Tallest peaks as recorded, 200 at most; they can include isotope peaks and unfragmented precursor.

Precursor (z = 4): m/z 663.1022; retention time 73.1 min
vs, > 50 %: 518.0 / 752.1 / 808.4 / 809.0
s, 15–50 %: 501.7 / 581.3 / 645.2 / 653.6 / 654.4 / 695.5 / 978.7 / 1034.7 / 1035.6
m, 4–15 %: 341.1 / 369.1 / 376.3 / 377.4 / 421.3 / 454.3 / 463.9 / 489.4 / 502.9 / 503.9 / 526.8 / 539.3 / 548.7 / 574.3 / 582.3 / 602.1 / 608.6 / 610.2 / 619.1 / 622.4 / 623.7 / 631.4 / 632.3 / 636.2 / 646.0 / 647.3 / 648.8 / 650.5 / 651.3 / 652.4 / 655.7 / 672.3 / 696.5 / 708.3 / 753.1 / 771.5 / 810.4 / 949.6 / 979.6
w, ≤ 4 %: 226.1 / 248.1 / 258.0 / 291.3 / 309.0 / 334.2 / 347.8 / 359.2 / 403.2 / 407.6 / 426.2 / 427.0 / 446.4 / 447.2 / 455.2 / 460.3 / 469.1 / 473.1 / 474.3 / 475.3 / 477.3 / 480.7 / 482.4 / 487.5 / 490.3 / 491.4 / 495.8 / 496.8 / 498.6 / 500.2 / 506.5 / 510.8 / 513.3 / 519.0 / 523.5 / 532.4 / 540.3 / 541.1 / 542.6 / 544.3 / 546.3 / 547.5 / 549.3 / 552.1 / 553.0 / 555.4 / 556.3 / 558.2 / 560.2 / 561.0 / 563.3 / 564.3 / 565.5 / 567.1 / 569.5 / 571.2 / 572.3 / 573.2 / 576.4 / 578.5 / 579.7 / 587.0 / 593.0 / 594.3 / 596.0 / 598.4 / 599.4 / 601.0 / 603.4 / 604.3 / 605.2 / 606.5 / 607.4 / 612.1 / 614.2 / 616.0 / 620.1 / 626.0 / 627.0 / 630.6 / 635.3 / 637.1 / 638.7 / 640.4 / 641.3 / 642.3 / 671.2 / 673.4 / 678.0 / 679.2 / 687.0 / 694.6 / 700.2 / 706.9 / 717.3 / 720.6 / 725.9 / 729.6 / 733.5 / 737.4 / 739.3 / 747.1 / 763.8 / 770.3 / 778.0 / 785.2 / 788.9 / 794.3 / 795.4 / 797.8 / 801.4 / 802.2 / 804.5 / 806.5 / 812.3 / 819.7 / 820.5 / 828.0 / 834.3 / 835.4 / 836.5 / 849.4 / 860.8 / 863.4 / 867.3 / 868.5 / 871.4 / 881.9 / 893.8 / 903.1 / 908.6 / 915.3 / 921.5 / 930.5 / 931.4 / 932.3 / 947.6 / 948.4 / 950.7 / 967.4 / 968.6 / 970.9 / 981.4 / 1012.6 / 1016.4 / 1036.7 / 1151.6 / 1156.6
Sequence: (tmt)-ETGEK(tmt)EEQLIPQDIPDGHR (firm)
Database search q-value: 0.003
From protein: Protein FAM117B (FAM117B, Q6P1L5)
Residues: 359-377
Species: Homo sapiens
Neutral mass: 2648.380 Da
Residues whose order the peaks leave open: E1-L9, P11-D13, P15-D16, G17-R19
Peaks accounted for:
y3: 369.1
y9 2+: 518.0
y5: 581.3
y5 iso1: 582.3
b9 2+: 752.1
b10 2+: 808.4
b13 2+: 978.7
y9: 1034.7
y9 iso1: 1035.6

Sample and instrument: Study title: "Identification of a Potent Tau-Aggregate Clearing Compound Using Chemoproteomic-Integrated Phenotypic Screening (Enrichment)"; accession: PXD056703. The sample was obtained from Homo sapiens. Sample conditions: strain: SH-SY5Y; material: cell lysate; extract: streptavidin enrichment of probe-labelled proteins. Protein cleavage by trypsin. Spectra were acquired by CID fragmentation; the instrument was Orbitrap Fusion Lumos. Fragments were measured at unit resolution, so match them within 0.5 m/z.